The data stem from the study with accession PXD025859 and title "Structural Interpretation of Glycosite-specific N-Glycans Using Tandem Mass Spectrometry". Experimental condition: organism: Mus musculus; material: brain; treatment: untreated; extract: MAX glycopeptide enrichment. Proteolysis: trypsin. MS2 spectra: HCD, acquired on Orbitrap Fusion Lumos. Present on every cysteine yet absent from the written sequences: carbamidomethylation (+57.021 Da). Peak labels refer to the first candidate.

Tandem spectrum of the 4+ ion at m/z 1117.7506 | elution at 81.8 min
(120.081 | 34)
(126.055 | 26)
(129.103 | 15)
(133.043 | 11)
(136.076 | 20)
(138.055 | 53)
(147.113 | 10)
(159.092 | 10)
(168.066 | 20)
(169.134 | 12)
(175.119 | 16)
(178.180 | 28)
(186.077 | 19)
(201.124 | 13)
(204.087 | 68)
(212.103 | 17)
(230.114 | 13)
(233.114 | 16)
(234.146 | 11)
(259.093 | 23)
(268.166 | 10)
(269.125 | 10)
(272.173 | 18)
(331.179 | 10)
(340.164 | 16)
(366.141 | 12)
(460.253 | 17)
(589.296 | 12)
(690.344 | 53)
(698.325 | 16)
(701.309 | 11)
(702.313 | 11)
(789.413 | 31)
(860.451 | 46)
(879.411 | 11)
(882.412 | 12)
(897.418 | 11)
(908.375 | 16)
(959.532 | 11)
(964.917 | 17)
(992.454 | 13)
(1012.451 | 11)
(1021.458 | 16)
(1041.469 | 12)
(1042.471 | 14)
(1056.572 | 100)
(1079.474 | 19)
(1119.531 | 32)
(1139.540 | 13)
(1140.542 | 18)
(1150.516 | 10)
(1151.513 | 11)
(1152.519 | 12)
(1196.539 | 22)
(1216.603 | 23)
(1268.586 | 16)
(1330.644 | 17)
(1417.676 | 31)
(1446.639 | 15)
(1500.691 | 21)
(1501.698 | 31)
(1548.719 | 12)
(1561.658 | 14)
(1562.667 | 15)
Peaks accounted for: 175.12 y1 | 272.17 y2 | 460.25 y4 | 589.30 y5 | 690.34 y6 | 789.41 y7 | 860.45 y8 | 1056.57 y10 | 1216.60 y11 | 1330.64 y12 | 1417.68 y13 | 1548.72 y14 | 908.38 b16²⁺ | 964.92 b17²⁺ | 1021.46 b18²⁺ | 1012.45 b18-H2O²⁺ | 212.10 internal-AGT-H2O | 230.11 internal-AGT | 268.17 internal-PVA | 120.08 imm F | 133.04 imm C(cam)
Likeliest peptide: ENQEGDKEEDHAGTFQIIDEEETQFMSNCPVAVTESTPR (0.90)
PTMs: only the fixed ones
Molecular formula: C185H283N51O74S2
Precursor error: +7.7 ppm
Intensity explained: 41%
Backbone bonds with an ion: 15 of 38
Measured neutral mass: 4466.973 Da